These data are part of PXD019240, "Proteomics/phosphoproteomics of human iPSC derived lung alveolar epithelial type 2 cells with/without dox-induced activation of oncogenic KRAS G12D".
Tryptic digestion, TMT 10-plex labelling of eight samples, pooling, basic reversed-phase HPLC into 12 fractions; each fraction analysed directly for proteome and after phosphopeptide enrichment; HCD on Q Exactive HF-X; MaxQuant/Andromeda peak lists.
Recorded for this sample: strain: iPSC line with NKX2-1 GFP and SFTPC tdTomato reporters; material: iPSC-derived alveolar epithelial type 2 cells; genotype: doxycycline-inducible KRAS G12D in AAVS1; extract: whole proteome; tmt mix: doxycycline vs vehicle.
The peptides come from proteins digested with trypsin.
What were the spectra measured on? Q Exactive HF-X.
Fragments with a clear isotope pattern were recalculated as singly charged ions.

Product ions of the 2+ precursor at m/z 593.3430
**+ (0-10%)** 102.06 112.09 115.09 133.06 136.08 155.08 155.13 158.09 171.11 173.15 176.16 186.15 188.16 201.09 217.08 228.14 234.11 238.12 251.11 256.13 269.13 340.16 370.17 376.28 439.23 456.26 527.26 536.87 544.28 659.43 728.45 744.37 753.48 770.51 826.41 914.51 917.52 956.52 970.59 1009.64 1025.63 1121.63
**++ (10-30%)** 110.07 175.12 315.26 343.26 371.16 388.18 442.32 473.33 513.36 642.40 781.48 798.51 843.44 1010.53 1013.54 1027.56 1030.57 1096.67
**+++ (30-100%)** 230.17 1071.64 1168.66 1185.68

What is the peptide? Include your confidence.
(tmt)-IVAERPGTN (99%)

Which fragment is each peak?
cleaved tag 230.17, precursor 1185.68, b1 343.26, a1 315.26, b5-NH3 781.48, b2 442.32, b3 513.36, y4 388.18, y8 843.44, b4 642.40, b5 798.51, y4-NH3 371.16, PGT internal 256.13, y8-NH3 826.41, a5 770.51, imm R-NH3 112.09, y1 133.06, y2 234.11, y7 744.37, y5-NH3 527.26, y4-H2O 370.17, y5 544.28, imm E 102.06, PGT-H2O internal 238.12, VAER internal 456.26, y2-NH3 217.08

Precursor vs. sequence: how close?
That is an error of -0.2 ppm, since the calculated m/z is 593.3431.

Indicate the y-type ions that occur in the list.
y1, y2, y4, y5, y7 and y8.

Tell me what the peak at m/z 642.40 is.
The identity of the m/z 642.40 peak is b4: the first 4 residues (IVAE), charge 1+.

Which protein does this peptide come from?
Transcription intermediary factor 1-beta (TRIM28, Q13263), residues 408 to 416.